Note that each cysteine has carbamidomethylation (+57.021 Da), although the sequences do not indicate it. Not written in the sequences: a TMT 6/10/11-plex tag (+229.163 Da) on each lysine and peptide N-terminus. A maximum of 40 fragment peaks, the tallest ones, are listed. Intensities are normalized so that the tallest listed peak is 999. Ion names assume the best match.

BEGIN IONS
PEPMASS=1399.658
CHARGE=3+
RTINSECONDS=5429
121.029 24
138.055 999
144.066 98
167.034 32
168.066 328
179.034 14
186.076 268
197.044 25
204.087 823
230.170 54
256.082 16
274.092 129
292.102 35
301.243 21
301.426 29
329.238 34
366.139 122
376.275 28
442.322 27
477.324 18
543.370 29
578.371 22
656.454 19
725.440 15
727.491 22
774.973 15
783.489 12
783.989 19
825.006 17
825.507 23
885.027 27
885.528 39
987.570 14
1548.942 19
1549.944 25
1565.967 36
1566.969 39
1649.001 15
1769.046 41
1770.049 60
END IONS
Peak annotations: 138.055 [oxonium HexNAc fragment]; 204.087 [oxonium HexNAc]; 168.066 [oxonium HexNAc-2H2O]; 186.076 [oxonium HexNAc-H2O]; 366.139 [oxonium HexHexNAc]; 144.066 [oxonium HexNAc fragment]; 1770.049 [Y1 13C]; 230.170 [tag ion]; 1769.046 [Y1]; 885.528 [Y1^2 13C]; 1566.969 [Y0 13C]; 1565.967 [Y0]; 329.238 [b1]; 543.370 [b3]; 376.275 [y1]; 885.027 [Y1^2]; 442.322 [b2]; 578.371 [y3]; 727.491 [b5]; 301.243 [a1]; 656.454 [b4]; 783.989 [Y0^2 13C]; 477.324 [y2]; 725.440 [y4]; 783.489 [Y0^2]
Assignment: VLTLANFTTK, glycosylated (about 2629 Da of glycan, composition uncertain), taking the precursor as the M+2 isotope peak
Estimated confidence: 90%

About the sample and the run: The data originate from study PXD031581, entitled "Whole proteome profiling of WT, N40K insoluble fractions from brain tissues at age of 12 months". The sample was taken from Mus musculus. The protease used was trypsin. Instrument: Q Exactive HF, HCD.